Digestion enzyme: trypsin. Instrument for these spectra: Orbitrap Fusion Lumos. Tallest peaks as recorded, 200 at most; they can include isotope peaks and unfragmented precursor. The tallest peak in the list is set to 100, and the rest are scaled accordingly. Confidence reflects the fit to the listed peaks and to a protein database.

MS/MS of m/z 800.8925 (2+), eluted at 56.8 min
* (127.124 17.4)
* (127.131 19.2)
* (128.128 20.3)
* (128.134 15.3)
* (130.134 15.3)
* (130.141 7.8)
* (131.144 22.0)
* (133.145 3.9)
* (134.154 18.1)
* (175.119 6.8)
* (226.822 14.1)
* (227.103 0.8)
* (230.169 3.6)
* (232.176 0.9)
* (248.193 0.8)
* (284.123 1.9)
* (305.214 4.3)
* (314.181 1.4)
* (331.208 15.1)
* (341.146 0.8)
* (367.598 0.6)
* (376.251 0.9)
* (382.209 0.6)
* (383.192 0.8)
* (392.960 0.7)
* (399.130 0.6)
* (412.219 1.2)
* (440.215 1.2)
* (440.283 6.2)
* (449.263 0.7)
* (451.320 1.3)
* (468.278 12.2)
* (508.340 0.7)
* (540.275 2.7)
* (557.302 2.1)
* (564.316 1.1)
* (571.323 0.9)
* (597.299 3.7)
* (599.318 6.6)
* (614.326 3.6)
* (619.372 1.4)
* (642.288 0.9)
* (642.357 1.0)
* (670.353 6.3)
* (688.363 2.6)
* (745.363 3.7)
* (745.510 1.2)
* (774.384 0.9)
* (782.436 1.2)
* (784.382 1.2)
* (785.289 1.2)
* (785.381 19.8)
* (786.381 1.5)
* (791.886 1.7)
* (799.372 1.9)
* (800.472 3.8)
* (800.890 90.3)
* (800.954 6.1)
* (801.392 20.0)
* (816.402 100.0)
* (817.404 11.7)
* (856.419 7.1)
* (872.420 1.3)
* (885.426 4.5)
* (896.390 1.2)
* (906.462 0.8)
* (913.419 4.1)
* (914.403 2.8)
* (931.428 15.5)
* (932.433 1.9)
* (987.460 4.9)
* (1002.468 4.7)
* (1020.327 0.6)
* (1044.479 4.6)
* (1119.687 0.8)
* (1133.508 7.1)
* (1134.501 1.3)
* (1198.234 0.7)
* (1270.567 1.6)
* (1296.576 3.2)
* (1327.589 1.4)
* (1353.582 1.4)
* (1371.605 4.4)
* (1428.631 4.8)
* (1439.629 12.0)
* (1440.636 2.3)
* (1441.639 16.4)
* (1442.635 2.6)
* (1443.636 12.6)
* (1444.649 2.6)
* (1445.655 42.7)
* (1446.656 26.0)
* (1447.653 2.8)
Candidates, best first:
1) (+304.21)-YMAN(+0.98)AMGPEGVR 99%
Modified residues: a TMTpro tag on the N-terminus and deamidation on N4
Monoisotopic mass: 1599.7710 Da
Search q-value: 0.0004
Residues whose order the peaks leave open: P8-E9
Assignments: y8 (816.402), precursor++ (800.890), reporter ion (131.144), reporter ion (128.128), precursor++ 13C (801.392), b4 (785.381), reporter ion (127.131), reporter ion (134.154), reporter ion (127.124), y9 (931.428), reporter ion (128.134), reporter ion (130.134), y3 (331.208), b1 (468.278), y8 13C (817.404), reporter ion (130.141), y11 (1133.508), b5 (856.419), y1 (175.119), b2 (599.318), b3 (670.353), a1 (440.283), b6 (987.460), y10 (1002.468), b7 (1044.479), whole tag (305.214), y9-H2O (913.419), reporter ion (133.145), y7 (745.363), y6-NH3 (597.299), y6 (614.326), y9-NH3 (914.403), y5-NH3 (540.275), y5 (557.302), int(GPE) (284.123), y9 13C (932.433), precursor-H2O++ (791.886), b9 (1270.567), b4 13C (786.381), b10 (1327.589), y3-NH3 (314.181), y11 13C (1134.501), a3 (642.357), a2 (571.323), int(PE) (227.103), int(GPEG) (341.146), int(PEGV) (383.192)